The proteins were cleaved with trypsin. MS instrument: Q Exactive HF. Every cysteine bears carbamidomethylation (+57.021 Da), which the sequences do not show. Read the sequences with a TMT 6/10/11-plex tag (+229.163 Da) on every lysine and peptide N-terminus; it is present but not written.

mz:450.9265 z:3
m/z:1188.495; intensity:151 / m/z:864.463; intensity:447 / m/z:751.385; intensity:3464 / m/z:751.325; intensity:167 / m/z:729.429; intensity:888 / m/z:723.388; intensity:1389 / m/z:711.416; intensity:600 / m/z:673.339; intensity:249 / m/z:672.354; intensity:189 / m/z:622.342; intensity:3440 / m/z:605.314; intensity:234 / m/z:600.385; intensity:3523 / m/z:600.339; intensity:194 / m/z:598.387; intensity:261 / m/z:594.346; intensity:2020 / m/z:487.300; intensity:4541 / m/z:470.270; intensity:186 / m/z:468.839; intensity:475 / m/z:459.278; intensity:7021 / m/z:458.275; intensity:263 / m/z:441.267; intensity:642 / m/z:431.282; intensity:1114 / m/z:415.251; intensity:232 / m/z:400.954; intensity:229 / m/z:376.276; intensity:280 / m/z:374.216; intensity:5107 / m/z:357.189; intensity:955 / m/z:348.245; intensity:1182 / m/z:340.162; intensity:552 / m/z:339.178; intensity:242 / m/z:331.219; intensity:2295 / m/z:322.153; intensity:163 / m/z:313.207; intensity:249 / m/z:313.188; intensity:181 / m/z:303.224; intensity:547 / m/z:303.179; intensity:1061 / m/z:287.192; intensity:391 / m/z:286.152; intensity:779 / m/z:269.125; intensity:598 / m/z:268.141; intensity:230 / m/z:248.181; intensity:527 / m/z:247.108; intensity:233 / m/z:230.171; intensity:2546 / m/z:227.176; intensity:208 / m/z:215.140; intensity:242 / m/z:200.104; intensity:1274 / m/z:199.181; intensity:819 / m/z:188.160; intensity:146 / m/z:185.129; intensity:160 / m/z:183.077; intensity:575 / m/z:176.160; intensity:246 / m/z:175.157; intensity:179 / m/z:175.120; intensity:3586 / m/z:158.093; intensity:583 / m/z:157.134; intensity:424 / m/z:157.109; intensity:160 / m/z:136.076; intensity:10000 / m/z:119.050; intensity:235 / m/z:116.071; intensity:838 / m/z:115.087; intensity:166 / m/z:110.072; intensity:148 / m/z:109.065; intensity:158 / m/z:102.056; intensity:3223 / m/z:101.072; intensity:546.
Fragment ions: 136.08 [Y immonium] | 459.28 [b2] | 374.22 [y3] | 487.30 [y4] | 175.12 [y1] | 600.39 [y5] | 751.39 [b4] | 622.34 [b3] | 102.06 [E immonium] | 230.17 [whole tag] | 331.22 [b1] | 594.35 [a3] | 723.39 [a4] | 200.10 [internal AQ] | 431.28 [a2] | 303.18 [y2] | 357.19 [y3-NH3] | 729.43 [y6] | 199.18 [internal LI-CO] | 286.15 [y2-NH3] | 441.27 [b2-H2O] | 711.42 [y6-H2O] | 158.09 [y1-NH3] | 303.22 [a1] | 101.07 [Q immonium] | 864.46 [b5] | 157.13 [internal IA-CO] | 605.31 [b3-NH3] | 227.18 [internal LI] | 470.27 [y4-NH3] | 313.19 [internal IAQ] | 157.11 [y1-H2O] | 185.13 [internal IA]
Matches: {"TQYELIAQR": "confident, 99%"}
Molecular formula: C57[13C]4H100N15[15N]O18 | Theoretical neutral mass: 1349.7506 Da | Share of listed intensity explained: 86% | Bonds covered: 8 of 8 | Neutral mass: 1349.758 Da | Stretches of unproven order: none